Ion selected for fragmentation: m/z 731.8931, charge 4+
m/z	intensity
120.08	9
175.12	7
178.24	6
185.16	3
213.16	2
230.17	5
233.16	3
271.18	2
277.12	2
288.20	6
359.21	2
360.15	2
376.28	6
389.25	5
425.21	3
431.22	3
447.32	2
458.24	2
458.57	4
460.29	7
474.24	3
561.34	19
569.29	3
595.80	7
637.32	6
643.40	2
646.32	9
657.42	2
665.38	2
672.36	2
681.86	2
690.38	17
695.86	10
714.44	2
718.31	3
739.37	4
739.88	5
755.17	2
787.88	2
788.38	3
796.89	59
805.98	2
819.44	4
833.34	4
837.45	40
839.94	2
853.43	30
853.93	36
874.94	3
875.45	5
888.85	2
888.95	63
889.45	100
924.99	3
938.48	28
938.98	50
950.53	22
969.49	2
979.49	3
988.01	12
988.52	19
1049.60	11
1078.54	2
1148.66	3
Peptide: (tmt)-EDEDDK(tmt)TVSDLAVVLFETATLR (99%)
Modified residues: a TMT 6/10/11-plex tag on the N-terminus and a TMT 6/10/11-plex tag on K6; Formula: C122[13C]8H212N28[15N]2O45; Error: +0.0 ppm; Share of listed intensity explained: 90%; Backbone bonds with an ion: 20 of 21; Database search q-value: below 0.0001; Source protein: Histidine kinase/HSP90-like ATPase domain-containing protein (HSP90B1, A0ABI7Y6V5); Taxon: Felis catus; Neutral mass: 2923.543 Da; Order not fixed by the main ion series: E3-D4
Marked peaks: 175.12 (y1), 288.20 (y2), 389.25 (y3), 460.29 (y4), 561.34 (y5), 690.38 (y6), 837.45 (y7), 950.53 (y8), 1049.60 (y9), 1148.66 (y10), 359.21 (b1), 474.24 (b2), 718.31 (b4), 833.34 (b5), 595.80 (b6^2+), 646.32 (b7^2+), 695.86 (b8^2+), 739.37 (b9^2+), 796.89 (b10^2+), 853.43 (b11^2+), 888.95 (b12^2+), 938.48 (b13^2+), 988.01 (b14^2+), 271.18 (y2-NH3), 672.36 (y6-H2O), 819.44 (y7-H2O), 637.32 (b7-H2O^2+), 787.88 (b10-H2O^2+), 185.16 (int VL-CO), 213.16 (int VL), 277.12 (int FE), 120.08 (F immonium), 230.17 (whole tag), 739.88 (b9^2+ iso1), 788.38 (b10-H2O^2+ iso1), 853.93 (b11^2+ iso1), 889.45 (b12^2+ iso1), 938.98 (b13^2+ iso1), 988.52 (b14^2+ iso1)

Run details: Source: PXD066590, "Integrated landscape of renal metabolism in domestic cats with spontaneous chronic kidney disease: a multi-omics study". Species: Felis catus. Sample details: material: kidney medulla. The protease used was trypsin. What were the spectra measured on? Orbitrap Fusion Lumos.